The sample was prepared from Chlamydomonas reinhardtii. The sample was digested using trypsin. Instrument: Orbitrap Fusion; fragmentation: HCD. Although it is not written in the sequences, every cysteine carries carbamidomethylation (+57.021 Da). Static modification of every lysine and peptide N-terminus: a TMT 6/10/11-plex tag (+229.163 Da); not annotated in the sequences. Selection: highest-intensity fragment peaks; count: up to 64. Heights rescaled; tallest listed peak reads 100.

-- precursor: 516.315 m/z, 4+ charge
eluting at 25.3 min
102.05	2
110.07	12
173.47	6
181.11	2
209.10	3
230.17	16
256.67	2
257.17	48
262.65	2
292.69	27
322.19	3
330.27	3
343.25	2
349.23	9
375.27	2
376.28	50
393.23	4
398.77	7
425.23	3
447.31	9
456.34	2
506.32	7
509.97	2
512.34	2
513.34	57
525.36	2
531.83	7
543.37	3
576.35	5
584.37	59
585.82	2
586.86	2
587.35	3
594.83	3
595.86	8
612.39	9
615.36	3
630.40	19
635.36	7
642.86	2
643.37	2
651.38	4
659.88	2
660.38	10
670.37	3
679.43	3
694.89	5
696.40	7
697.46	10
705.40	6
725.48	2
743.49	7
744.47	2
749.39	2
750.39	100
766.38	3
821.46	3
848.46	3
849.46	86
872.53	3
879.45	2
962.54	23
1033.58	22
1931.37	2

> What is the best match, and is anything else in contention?
IISSIEQKEEAK
Assignment confidence: 99%
Other contenders: -

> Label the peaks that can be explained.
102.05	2 imm E
110.07	12 n/a
173.47	6 n/a
181.11	2 n/a
209.10	3 n/a
230.17	16 cleaved tag
256.67	2 n/a
257.17	48 n/a
262.65	2 n/a
292.69	27 n/a
322.19	3 n/a
330.27	3 n/a
343.25	2 b1
349.23	9 n/a
375.27	2 n/a
376.28	50 y1
393.23	4 n/a
398.77	7 n/a
425.23	3 n/a
447.31	9 y2
456.34	2 b2
506.32	7 n/a
509.97	2 n/a
512.34	2 n/a
513.34	57 n/a
525.36	2 b3-H2O
531.83	7 y5^2
543.37	3 b3
576.35	5 y3
584.37	59 n/a
585.82	2 n/a
586.86	2 y6-H2O^2
587.35	3 y6-NH3^2
594.83	3 n/a
595.86	8 y6^2
612.39	9 b4-H2O
615.36	3 EQK internal
630.40	19 b4
635.36	7 n/a
642.86	2 n/a
643.37	2 n/a
651.38	4 y7-H2O^2
659.88	2 n/a
660.38	10 y7^2
670.37	3 n/a
679.43	3 b8^2
694.89	5 n/a
696.40	7 n/a
697.46	10 n/a
705.40	6 y4
725.48	2 b5-H2O
743.49	7 b5
744.47	2 n/a
749.39	2 n/a
750.39	100 n/a
766.38	3 n/a
821.46	3 n/a
848.46	3 n/a
849.46	86 n/a
872.53	3 b6
879.45	2 n/a
962.54	23 n/a
1033.58	22 n/a
1931.37	2 n/a

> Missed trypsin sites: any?
Yes: after K8 (1 in all).